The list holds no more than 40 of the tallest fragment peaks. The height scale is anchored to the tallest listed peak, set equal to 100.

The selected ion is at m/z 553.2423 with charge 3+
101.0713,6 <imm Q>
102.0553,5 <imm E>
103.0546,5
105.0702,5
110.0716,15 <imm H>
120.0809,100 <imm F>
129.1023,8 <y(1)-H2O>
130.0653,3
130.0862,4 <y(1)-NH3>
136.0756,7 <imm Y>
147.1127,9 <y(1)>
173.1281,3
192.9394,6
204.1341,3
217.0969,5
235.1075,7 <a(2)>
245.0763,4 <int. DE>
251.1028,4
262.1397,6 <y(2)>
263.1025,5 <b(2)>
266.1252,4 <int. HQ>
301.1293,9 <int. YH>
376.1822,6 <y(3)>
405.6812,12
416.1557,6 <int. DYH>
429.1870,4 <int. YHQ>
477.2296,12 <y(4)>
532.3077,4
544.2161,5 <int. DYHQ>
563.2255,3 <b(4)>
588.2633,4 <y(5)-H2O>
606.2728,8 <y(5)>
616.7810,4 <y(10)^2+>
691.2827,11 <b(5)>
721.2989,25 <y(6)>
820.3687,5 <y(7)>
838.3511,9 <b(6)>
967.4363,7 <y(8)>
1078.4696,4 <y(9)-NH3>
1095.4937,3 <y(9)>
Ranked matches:
- FDYHQFVDETNDK [firm]
Modifications: none
Matched intensity: 86%
Cleavages seen: 11 of 12
Protein's organism: Homo sapiens

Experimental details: Taxonomy: Homo sapiens. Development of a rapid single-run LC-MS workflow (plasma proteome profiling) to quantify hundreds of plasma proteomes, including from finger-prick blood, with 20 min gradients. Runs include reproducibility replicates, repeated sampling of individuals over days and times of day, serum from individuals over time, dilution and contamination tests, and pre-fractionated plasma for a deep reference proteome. Conditions of this sample: extract: depleted plasma, basic reversed-phase peptide fraction; fraction: 6. Which fragmentation method? HCD.